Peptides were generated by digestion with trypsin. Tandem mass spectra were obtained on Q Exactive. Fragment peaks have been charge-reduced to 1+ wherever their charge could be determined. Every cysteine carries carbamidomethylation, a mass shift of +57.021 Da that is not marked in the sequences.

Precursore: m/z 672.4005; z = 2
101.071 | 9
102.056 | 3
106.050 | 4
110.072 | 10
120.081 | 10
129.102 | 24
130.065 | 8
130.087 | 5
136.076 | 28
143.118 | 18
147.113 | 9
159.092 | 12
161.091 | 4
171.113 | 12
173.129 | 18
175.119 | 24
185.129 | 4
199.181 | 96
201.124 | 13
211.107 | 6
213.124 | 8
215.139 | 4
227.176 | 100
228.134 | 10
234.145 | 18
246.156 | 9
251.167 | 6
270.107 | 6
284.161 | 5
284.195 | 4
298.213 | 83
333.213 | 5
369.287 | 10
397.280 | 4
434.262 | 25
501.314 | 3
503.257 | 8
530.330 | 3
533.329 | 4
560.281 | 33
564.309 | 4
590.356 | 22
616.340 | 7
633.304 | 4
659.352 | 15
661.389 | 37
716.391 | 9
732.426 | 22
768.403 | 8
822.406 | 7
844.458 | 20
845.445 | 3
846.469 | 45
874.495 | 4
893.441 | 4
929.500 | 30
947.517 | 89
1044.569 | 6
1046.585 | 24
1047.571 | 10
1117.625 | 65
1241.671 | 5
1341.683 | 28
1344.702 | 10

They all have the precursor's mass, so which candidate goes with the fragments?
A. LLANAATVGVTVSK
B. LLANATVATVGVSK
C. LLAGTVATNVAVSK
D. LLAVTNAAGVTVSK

D: LLAVTNAAGVTVSK. Tally of matched b and y ions: 10 for A, 9 for B, 7 for C and 15 for D.

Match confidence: firm
Matched peaks: 129.102 = y1-H2O; 130.087 = y1-NH3; 143.118 = int. AV-CO; 147.113 = y1; 171.113 = int. AV; 173.129 = int. VT-CO; 185.129 = int. LA; 199.181 = a2; 201.124 = int. VT; 227.176 = b2; 228.134 = int. AGV; 234.145 = y2; 284.195 = int. LAV; 298.213 = b3; 333.213 = y3; 369.287 = a4; 397.280 = b4; 434.262 = y4; 533.329 = y5; 590.356 = y6; 661.389 = y7; 732.426 = y8; 846.469 = y9; 929.500 = y10-H2O; 947.517 = y10; 1046.585 = y11; 1117.625 = y12